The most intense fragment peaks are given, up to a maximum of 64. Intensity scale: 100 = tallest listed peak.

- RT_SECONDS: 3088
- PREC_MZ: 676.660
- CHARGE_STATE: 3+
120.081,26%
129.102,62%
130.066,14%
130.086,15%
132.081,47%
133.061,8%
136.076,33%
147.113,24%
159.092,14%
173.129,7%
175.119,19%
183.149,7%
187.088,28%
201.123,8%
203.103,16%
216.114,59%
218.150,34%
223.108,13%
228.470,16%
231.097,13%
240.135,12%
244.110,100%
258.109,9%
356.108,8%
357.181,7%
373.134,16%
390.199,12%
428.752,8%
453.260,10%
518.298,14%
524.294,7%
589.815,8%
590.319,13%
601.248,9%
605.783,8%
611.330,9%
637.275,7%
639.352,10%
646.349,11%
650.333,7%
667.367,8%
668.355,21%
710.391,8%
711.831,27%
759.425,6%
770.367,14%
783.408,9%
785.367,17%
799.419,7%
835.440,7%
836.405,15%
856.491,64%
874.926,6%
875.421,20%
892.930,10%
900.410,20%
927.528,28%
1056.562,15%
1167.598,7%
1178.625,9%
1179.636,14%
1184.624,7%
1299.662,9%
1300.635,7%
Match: GWLDQEDQEAPLQKGDAK
ID confidence: 0.99
Runners-up: none
PTMs: none; Calculated mass: 2026.9596 Da; Backbone bonds with an ion: 13 of 17; Organism: Homo sapiens; Observed mass: 2026.958 Da
Peaks accounted for: 244.11 is b2+, 856.49 is y8+, 129.10 is y1-H2O+, 216.11 is a2+, 218.15 is y2+, 927.53 is y9+, 187.09 is y4-NH3++, 147.11 is y1+, 373.13 is int. DQE, 836.41 is y15++, 1056.56 is y10+, 130.09 is y1-NH3+, 770.37 is y14-NH3++, 518.30 is y5+, 159.09 is imm W, 390.20 is y4+, 646.35 is y6+, 892.93 is y16++, 639.35 is int. PLQKGD, 1299.66 is y12+, 258.11 is int. QE, 201.12 is y2-NH3+, 428.75 is y8++, 650.33 is y12++, 1184.62 is y11+, 1167.60 is y11-NH3+, 759.43 is y7+

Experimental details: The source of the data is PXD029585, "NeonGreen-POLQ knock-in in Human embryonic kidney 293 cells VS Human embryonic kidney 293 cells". The sample derives from Homo sapiens. Sample details: strain: HEK-293T; material: nuclear extract; extract: mNeonGreen-Trap immunoprecipitation. Proteins were cut into peptides with trypsin. Fragmentation: HCD; instrument: Orbitrap Exploris 480.